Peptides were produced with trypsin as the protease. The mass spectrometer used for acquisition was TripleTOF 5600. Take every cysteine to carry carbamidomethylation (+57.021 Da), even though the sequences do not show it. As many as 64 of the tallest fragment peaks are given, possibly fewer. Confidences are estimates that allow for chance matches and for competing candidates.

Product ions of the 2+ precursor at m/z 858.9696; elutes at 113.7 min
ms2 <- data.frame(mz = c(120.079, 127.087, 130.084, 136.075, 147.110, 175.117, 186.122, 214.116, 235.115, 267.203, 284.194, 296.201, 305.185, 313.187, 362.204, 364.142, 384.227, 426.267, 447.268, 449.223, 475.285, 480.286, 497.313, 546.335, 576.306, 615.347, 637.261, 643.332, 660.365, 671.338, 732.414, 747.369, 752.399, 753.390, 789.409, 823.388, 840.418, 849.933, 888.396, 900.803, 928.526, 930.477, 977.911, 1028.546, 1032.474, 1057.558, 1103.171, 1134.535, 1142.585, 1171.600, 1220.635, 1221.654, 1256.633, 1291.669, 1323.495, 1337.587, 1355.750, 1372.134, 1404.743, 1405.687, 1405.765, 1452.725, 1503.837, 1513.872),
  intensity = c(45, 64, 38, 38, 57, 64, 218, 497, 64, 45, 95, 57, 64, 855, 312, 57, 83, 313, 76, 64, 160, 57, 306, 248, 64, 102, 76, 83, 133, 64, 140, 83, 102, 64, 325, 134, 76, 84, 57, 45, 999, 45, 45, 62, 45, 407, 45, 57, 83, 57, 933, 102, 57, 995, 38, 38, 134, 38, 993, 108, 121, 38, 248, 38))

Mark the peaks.
147.110 → y(1)
305.185 → y(3)
362.204 → y(4)
475.285 → y(5)
546.335 → y(6)
732.414 → y(7)
928.526 → y(9)
1057.558 → y(10)
1220.635 → y(11)
1291.669 → y(12)
1404.743 → y(13)
1503.837 → y(14)
752.399 → y(14)²⁺
214.116 → b(2)
313.187 → b(3)
426.267 → b(4)
497.313 → b(5)
660.365 → b(6)
789.409 → b(7)
1171.600 → b(10)
1355.750 → b(12)
130.084 → y(1)-NH3
480.286 → b(5)-NH3
643.332 → b(6)-NH3
186.122 → a(2)
284.194 → int(VIA)
136.075 → imm(Y)

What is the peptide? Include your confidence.
1. NVVIAYEPVWAIGTGK	good, 90%
2. NVVLAYEPVWAIGTGK	speculative, 10%
These differ only by I and L, which have the same mass.

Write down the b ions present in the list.
b2, b3, b4, b5, b6, b7, b10 and b12.

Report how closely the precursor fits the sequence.
Computed m/z 858.9696, giving 0.0 ppm error.

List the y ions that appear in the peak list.
y1, y3, y4, y5, y6, y7, y9, y10, y11, y12, y13 and y14.